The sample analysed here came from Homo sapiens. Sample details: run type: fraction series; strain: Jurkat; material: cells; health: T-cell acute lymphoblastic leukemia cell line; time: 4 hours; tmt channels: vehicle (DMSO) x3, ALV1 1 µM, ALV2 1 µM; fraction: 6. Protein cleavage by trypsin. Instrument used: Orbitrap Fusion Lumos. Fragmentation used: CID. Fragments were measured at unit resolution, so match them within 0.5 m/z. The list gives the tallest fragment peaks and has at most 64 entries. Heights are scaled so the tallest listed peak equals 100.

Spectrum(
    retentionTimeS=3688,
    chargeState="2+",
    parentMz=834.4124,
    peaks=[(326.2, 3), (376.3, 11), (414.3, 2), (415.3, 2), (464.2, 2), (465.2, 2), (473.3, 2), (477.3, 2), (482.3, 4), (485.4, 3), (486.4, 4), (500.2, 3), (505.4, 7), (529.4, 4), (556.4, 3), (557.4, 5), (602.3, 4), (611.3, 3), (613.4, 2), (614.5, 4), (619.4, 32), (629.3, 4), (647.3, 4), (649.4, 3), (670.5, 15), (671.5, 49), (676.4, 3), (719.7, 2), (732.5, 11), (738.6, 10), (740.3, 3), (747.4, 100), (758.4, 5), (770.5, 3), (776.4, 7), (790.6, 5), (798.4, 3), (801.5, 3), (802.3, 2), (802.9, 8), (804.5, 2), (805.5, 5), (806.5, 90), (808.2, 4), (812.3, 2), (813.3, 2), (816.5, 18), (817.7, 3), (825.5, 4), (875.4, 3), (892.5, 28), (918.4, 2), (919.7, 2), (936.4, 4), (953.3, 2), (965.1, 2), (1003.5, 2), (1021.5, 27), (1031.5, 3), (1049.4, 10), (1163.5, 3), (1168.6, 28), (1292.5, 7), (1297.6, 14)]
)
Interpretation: SSPVEFEC(+57.02)INEK(+229.16) 0.99
Calculated monoisotopic mass: 1666.8075 Da | Error: +1.6 ppm | Source protein: Copine-3 (CPNE3, O75131) | Location: 242-253 | Precursor neutral mass: 1666.810 Da | Residues the ladder does not order: P3-V4
Fragment matches: 376.3 (y1); 482.3 (b5-18); 500.2 (b5); 505.4 (y2); 602.3 (y3-17); 619.4 (y3); 629.3 (b6-18); 647.3 (b6); 649.4 (y8^2+); 732.5 (y4); 738.6 (y10-18^2+); 747.4 (y10^2+); 758.4 (b7-18); 776.4 (b7); 825.5 (p-18^2+); 875.4 (y5-17); 892.5 (y5); 918.4 (b8-18); 936.4 (b8); 1003.5 (y6-18); 1021.5 (y6); 1031.5 (b9-18); 1049.4 (b9); 1163.5 (b10); 1168.6 (y7); 1292.5 (b11); 1297.6 (y8)